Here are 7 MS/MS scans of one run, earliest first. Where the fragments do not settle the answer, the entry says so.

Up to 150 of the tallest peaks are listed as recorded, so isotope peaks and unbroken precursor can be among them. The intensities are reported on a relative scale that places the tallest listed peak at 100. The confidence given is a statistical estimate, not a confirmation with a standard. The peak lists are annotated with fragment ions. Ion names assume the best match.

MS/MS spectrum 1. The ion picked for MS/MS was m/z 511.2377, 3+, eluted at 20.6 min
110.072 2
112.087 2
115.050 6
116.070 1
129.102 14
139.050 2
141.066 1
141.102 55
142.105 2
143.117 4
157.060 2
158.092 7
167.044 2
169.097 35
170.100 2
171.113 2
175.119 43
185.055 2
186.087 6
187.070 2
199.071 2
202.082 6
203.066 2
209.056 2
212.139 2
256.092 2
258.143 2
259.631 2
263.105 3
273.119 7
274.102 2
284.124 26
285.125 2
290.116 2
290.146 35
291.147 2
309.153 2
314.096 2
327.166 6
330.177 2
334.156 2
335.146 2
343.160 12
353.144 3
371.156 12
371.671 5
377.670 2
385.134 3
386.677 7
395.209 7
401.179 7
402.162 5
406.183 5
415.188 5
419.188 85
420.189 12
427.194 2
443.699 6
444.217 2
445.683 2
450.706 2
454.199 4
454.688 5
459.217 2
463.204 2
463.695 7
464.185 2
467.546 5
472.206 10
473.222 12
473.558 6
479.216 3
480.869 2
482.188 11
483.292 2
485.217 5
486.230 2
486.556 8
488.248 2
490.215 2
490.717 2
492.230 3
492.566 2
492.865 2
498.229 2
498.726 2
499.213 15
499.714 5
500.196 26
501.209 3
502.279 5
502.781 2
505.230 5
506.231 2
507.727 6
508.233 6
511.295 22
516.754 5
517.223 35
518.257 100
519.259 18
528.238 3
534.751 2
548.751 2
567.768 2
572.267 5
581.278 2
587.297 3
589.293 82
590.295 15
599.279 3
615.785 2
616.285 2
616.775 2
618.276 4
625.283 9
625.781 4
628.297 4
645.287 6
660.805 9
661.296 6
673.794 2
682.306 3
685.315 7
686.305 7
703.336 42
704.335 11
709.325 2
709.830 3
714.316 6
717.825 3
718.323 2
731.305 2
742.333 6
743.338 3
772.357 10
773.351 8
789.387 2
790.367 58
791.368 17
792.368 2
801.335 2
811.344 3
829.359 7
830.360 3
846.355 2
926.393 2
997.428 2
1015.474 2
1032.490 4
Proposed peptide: unassigned

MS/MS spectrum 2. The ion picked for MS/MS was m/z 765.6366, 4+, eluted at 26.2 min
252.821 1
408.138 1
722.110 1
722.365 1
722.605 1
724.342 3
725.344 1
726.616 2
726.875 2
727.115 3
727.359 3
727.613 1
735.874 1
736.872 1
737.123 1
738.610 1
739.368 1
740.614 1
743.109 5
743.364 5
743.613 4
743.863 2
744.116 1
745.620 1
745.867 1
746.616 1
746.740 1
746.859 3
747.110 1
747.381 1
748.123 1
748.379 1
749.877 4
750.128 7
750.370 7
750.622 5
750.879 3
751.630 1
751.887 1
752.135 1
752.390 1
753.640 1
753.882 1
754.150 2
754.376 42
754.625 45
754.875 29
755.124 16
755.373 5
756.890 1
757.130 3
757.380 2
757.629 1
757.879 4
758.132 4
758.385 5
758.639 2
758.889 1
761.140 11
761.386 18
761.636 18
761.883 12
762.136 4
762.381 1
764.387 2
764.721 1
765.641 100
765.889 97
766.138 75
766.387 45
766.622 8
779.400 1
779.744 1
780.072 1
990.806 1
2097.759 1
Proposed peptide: unknown

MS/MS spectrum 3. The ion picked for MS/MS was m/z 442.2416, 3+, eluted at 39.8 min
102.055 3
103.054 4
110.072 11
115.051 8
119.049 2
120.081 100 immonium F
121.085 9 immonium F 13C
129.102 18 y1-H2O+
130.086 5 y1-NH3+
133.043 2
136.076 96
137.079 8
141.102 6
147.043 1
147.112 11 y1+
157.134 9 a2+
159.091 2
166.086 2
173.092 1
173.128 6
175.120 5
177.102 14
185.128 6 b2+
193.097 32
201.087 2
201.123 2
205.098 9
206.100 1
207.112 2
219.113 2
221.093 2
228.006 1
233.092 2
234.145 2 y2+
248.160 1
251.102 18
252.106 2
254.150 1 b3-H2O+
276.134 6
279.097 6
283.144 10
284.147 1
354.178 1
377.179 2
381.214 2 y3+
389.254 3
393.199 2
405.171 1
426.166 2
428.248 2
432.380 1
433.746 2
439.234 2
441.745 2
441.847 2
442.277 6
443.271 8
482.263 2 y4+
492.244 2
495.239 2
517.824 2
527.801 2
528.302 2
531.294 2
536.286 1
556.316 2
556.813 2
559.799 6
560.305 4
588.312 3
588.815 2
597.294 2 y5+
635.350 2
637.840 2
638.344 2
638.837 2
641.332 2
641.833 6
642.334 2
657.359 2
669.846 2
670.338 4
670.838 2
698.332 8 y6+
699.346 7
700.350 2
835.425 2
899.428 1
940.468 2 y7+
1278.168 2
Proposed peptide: LASLK[GG]TDTFSK
Estimated confidence: 99%
PTMs: a diglycine remnant of ubiquitin on K5 | Calculated mass: 1323.7034 Da | Protein's organism: Mus musculus

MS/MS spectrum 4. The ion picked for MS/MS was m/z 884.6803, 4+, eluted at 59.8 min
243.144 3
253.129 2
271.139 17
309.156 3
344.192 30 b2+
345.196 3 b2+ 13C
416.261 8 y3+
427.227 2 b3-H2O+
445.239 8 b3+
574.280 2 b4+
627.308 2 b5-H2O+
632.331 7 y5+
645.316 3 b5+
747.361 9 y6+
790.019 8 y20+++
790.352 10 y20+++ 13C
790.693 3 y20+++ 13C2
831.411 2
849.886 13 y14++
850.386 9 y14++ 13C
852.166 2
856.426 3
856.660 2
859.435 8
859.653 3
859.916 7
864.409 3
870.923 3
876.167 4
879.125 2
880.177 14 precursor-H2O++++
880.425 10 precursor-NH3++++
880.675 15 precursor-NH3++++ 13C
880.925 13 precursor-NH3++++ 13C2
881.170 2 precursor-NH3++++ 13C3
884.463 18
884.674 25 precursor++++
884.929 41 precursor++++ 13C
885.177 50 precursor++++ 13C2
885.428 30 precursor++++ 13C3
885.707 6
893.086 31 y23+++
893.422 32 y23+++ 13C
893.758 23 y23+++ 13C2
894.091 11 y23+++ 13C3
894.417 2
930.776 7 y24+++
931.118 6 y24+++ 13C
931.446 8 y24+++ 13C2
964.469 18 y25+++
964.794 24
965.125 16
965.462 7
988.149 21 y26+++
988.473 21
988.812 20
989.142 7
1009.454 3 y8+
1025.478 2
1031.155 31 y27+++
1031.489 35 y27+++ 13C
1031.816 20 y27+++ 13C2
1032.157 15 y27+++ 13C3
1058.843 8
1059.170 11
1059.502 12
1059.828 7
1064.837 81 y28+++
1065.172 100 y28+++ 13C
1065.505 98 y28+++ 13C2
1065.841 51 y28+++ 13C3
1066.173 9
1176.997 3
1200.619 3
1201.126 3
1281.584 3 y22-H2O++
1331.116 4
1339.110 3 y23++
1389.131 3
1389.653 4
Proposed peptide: TK[GG]TEATIPLVPGRDEDFVGRDDFDDTDQLR
Estimated confidence: 90%
PTMs: a diglycine remnant of ubiquitin on K2 | Calculated mass: 3534.6863 Da | Protein's organism: Mus musculus

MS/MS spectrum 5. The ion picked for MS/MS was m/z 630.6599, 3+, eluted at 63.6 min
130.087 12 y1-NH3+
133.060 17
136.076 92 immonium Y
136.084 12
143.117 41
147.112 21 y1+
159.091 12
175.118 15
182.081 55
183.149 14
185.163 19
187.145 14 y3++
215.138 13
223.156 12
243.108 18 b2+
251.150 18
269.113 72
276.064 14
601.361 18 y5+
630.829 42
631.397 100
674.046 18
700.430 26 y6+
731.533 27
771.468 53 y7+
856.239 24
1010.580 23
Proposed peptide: NQLNEDYK[GG]AVNNLLK
Estimated confidence: 90%
PTMs: a diglycine remnant of ubiquitin on K8 | Calculated mass: 1888.9643 Da | Protein's organism: Mus musculus

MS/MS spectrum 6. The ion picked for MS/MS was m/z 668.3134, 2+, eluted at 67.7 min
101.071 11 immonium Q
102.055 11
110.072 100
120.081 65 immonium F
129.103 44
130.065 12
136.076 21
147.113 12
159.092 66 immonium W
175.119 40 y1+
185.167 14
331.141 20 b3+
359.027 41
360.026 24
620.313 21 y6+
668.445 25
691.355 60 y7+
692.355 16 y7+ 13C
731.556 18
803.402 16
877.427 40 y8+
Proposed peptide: SGWQWAGGSPFR
Estimated confidence: 90%
PTMs: none | Calculated mass: 1334.6156 Da | Protein's organism: Mus musculus

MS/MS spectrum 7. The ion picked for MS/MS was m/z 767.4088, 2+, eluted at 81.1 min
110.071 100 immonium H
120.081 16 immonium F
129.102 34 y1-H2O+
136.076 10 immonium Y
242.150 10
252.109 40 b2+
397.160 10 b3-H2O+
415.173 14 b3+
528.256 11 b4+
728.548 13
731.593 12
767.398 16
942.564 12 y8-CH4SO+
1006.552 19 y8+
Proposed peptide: HNYLPFIM[Oxidation]ELLK
Estimated confidence: 80%

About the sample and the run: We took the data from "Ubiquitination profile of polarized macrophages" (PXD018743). Biological source: Mus musculus. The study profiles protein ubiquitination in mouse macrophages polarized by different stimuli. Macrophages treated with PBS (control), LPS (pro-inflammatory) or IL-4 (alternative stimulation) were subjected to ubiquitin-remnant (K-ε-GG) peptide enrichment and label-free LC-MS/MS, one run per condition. Recorded for this sample: material: macrophages; treatment: interleukin-4; extract: K-ε-GG ubiquitin remnant peptide enrichment. enzyme=trypsin. Spectra from Q Exactive, fragmentation method HCD.